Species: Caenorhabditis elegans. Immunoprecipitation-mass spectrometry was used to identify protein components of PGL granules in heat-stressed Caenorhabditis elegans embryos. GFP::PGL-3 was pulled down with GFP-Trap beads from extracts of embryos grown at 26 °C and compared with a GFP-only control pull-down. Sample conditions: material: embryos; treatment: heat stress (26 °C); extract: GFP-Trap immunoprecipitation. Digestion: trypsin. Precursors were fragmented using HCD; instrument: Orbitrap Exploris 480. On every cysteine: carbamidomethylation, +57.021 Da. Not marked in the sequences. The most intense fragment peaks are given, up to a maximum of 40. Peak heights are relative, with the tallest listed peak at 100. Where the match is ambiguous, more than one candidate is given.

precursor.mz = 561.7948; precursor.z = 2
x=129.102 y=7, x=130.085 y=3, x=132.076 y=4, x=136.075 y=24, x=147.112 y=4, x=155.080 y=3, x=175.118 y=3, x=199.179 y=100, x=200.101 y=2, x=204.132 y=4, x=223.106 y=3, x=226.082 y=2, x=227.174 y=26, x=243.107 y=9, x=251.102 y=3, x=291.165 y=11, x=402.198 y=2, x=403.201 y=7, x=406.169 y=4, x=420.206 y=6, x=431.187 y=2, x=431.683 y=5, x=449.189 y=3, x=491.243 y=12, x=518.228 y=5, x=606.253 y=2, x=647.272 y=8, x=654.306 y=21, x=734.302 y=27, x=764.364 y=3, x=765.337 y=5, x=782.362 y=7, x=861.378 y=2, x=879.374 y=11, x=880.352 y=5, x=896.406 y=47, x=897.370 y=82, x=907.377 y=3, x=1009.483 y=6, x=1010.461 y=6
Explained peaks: 147.112: y(1) +K, 204.132: y(2) +G, 291.165: y(3) +S, 420.206: y(4) +E, 491.243: y(5) +A, 654.306: y(6) +Y, 782.362: y(7) +Q, 896.406: y(8) +N, 1009.483: y(9) +I, 227.174: b(2) +LI, 129.102: y(1)-H2O, 130.085: y(1)-NH3, 402.198: y(4)-H2O, 765.337: y(7)-NH3, 879.374: y(8)-NH3, 199.179: a(2), 243.107: int. NQ, 406.169: int. NQY, 136.075: imm(Y)
Hits:
* LINQYAESGK, probability 99%
Molecular formula: C49H79N13O17; Monoisotopic mass: 1121.5717 Da; Error: +3.0 ppm; Matched intensity: 63%; Source protein: Ubiquitin-like-conjugating enzyme ATG3 (atg-3, Q9N369); Position in protein: 264-273; Species: Caenorhabditis elegans